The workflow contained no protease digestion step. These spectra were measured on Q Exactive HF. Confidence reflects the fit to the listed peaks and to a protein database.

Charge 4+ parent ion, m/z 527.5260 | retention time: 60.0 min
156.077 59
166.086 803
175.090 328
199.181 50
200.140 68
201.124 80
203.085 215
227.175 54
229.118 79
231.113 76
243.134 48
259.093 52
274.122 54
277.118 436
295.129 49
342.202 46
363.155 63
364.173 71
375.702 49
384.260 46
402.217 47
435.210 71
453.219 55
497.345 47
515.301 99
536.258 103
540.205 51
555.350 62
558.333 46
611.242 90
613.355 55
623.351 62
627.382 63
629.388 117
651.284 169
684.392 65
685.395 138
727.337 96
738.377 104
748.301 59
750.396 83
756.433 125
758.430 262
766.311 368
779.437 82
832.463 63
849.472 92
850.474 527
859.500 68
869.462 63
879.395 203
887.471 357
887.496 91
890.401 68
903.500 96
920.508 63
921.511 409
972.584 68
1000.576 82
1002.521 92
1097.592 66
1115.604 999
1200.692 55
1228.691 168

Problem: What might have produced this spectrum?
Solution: RSKSVSELLDILDDTAHAH
Probability: 99%

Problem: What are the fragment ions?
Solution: 1115.604 [b10], 766.311 [y7], 879.395 [y8], 651.284 [y6], 1228.691 [b11], 536.258 [y5], 887.496 [b8], 1000.576 [b9], 435.210 [y4], 364.173 [y3], 859.500 [a8], 972.584 [a9], 1097.592 [b10-H2O], 156.077 [y1], 748.301 [y7-H2O], 1200.692 [a11], 558.333 [b5], 342.202 [internal LLD]
Apparently also in the isolation window: MAAKILEEF/2 at m/z 526.28, with 166.086 [y1], 203.085 [b2], 274.122 [b3], 295.129 [y2], 402.217 [b4], 515.301 [b5], 849.472 [y7], 920.508 [y8]